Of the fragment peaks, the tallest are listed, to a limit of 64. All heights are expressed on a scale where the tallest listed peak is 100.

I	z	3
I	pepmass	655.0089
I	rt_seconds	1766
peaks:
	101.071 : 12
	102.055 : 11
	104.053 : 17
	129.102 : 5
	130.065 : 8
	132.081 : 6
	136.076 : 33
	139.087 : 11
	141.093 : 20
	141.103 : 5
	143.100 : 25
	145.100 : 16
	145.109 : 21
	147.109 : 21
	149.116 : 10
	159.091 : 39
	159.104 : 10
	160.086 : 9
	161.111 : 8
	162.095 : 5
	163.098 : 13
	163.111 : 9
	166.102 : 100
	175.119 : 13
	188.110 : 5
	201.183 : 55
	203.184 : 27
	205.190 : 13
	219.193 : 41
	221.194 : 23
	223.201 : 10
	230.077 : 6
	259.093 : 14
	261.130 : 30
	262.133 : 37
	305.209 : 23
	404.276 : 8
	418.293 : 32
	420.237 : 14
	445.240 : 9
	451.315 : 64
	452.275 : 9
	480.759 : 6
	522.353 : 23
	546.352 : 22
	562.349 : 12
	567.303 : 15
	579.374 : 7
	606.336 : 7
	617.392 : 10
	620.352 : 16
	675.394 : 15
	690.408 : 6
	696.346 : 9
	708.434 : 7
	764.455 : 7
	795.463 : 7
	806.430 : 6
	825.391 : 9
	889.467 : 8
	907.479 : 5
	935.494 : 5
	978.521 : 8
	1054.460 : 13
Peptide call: [+304.2054]-LQEMTAMM[+15.9949]QQK[+304.2054] (0.55); [+304.2054]-LQEMTAM[+15.9949]MQQK[+304.2054] (0.45)
Species: Microcystis aeruginosa
Annotation for the leading candidate: 101.071 -> imm(Q) | 102.055 -> imm(E) | 104.053 -> imm(M) | 305.209 -> cleaved tag | 418.293 -> b1 | 451.315 -> y1 | 546.352 -> b2 | 562.349 -> y2-17 | 579.374 -> y2 | 675.394 -> b3 | 690.408 -> y3-17 | 806.430 -> b4 | 889.467 -> b5-18 | 907.479 -> b5 | 978.521 -> b6

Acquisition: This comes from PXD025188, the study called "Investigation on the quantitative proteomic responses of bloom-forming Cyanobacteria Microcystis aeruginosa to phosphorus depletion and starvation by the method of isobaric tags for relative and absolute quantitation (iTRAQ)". Sample origin: Microcystis aeruginosa. Sample details: strain: FACHB-905; material: cells; medium: BG-11 with varied phosphorus; time: 7 days; mixed conditions: phosphorus 5.4 mg/L (2 replicates), 0.054 mg/L (3 replicates), 0 mg/L (3 replicates); fraction: SCX fraction 6. Protease for the digest: trypsin. Instrument and fragmentation method: Q Exactive HF, HCD.